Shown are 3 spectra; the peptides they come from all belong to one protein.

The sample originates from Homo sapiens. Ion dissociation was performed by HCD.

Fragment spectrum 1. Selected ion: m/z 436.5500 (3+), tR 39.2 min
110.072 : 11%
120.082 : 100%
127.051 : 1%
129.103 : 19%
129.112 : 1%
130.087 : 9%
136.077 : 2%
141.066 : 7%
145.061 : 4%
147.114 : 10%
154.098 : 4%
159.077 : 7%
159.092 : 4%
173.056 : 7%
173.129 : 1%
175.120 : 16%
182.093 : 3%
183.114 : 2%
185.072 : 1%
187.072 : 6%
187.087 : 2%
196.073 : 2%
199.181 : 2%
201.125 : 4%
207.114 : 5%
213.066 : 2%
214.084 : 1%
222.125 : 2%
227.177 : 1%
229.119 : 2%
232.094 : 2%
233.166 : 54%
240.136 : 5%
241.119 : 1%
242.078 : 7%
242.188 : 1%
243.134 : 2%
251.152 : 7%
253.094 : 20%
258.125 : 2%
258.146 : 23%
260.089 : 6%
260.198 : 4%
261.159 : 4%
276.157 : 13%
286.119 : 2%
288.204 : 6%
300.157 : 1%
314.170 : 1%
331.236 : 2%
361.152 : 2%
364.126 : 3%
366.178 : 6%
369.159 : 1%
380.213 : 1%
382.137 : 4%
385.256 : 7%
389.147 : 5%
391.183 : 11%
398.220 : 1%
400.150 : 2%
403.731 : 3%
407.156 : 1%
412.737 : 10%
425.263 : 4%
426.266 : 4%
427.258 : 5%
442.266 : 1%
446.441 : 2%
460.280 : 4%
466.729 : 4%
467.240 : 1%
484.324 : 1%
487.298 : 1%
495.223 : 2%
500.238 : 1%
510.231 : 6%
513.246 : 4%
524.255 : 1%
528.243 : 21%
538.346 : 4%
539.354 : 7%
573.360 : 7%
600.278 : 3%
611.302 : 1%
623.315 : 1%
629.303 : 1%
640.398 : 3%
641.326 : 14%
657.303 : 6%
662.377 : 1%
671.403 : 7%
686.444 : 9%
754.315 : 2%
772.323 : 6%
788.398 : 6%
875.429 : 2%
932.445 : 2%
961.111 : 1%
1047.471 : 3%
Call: FIDGSFLHDEK (99%)
Peaks accounted for:
ion	m/z
imm F	120.082
a(2)	233.166
y(2)-H2O	258.146
y(4)	528.243
internal-HD	253.094
y(1)-H2O	129.103
y(5)	641.326
y(2)	276.157
y(3)	391.183
imm H	110.072
y(1)	147.114
y(1)-NH3	130.087
internal-DGS-H2O	242.078
internal-LH	251.152
internal-DG	173.056
internal-DGS	260.089
y(6)	788.398
internal-LHD	366.178
y(4)-H2O	510.231
y(8)++	466.729
internal-GS	145.061
internal-HDE	382.137
internal-ID-CO	201.125
b(2)	261.159
internal-FLHD	513.246
internal-HDE-H2O	364.126
y(9)	1047.471
y(3)-H2O++	187.087
y(8)	932.445
internal-LHDE	495.223
internal-ID	229.119
y(7)	875.429
internal-DGSF	407.156
internal-GS-H2O	127.051
y(5)-H2O	623.315
internal-FLH	398.220

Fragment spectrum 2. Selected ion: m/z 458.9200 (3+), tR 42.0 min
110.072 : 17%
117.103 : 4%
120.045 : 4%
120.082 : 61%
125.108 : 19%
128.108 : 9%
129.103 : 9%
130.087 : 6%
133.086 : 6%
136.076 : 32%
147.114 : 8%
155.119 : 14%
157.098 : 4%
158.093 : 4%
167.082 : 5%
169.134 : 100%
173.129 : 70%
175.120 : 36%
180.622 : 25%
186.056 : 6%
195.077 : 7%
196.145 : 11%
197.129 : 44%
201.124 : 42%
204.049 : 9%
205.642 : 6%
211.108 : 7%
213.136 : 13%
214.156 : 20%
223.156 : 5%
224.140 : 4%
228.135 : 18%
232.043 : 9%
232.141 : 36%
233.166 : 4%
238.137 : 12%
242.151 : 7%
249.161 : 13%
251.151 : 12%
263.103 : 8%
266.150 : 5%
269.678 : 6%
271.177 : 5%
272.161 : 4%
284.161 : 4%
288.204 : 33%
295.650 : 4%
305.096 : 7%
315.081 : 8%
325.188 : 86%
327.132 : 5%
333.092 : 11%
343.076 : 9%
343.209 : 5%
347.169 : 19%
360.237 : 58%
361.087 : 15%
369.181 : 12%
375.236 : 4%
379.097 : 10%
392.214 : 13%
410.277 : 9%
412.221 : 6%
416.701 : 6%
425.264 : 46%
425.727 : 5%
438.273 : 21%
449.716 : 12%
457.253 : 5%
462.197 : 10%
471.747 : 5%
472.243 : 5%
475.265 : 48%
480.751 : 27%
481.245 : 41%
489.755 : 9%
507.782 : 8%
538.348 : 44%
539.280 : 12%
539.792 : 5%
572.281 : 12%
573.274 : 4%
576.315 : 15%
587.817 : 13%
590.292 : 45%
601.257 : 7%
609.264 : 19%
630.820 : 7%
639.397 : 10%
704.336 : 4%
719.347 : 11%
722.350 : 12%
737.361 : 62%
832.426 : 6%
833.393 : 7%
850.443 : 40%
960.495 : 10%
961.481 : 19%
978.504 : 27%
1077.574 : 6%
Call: LSPVQIFDDGRK (99%)
Peaks accounted for:
ion	m/z
internal-PV-CO	169.134
internal-PVQ	325.188
a(2)	173.129
y(6)	737.361
imm F	120.082
y(3)	360.237
y(4)	475.265
y(5)	590.292
internal-PV	197.129
b(2)	201.124
y(8)-NH3++	481.245
y(7)	850.443
y(8)	978.504
y(8)-H2O++	480.751
y(3)++	180.622
internal-PVQI	438.273
internal-QI-CO	214.156
y(8)-NH3	961.481
internal-VQ	228.135
y(10)+++	392.214
y(10)++	587.817
y(6)++	369.181
y(4)++	238.137
y(5)-H2O	572.281
y(6)-H2O	719.347
y(8)-H2O	960.495
y(1)-H2O	129.103
y(8)++	489.755
internal-FD	263.103
y(1)	147.114
internal-QI	242.151
internal-SPVQ	412.221
y(9)	1077.574
y(1)-NH3	130.087
y(4)-H2O	457.253
y(3)-NH3	343.209
internal-SPV-H2O	266.150
y(7)++	425.727
internal-SPV	284.161
y(5)++	295.650

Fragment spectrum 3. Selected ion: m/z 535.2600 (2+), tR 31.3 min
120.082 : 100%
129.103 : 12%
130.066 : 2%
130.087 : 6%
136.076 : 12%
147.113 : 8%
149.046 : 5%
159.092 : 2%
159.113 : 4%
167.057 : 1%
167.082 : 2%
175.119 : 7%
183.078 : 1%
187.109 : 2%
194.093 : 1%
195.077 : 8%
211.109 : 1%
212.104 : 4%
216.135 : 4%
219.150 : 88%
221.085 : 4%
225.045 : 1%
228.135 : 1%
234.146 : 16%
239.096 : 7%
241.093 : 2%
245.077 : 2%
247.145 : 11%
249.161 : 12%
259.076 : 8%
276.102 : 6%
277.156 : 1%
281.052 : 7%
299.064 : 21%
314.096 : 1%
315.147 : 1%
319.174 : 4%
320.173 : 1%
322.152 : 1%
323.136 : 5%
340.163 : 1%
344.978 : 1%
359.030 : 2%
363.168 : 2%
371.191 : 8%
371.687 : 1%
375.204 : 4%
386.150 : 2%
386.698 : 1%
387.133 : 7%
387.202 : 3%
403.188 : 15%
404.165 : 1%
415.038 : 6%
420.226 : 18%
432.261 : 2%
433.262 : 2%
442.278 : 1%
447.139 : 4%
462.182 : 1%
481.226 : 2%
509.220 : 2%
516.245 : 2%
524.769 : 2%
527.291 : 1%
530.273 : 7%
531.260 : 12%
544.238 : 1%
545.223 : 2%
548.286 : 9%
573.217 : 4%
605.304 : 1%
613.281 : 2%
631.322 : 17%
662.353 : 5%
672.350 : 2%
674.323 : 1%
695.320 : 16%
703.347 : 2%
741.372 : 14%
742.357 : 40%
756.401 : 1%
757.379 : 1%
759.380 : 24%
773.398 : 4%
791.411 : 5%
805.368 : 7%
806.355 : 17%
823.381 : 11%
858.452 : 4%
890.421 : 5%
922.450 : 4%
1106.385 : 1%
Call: FVQM(+15.99)QWSK (90%)
Peaks accounted for:
ion	m/z
imm F	120.082
a(2)	219.150
y(6)-CH4SO	759.380
y(3)	420.226
y(6)-NH3	806.355
y(5)-CH4SO	631.322
y(5)	695.320
y(2)	234.146
y(6)-H2O++	403.188
y(4)-NH3	531.260
y(1)-H2O	129.103
y(6)	823.381
b(2)	247.145
y(4)	548.286
y(1)	147.113
y(4)-H2O	530.273
y(6)-H2O	805.368
internal-QM(+15.99)	276.102
y(1)-NH3	130.087
y(7)-CH4SO	858.452
y(7)	922.450
b(3)	375.204
y(2)-H2O	216.135
imm W	159.092
internal-QW	315.147
internal-QM(+15.99)Q	404.165
internal-M(+15.99)QW	462.182
internal-VQ	228.135

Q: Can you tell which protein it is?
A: T-cell surface protein tactile (CD96, P40200).

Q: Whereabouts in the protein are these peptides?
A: FVQMQWSK (53-60), LSPVQIFDDGRK (233-244), FIDGSFLHDEK (304-314).

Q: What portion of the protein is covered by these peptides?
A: 31 of 585 residues, which is 5%.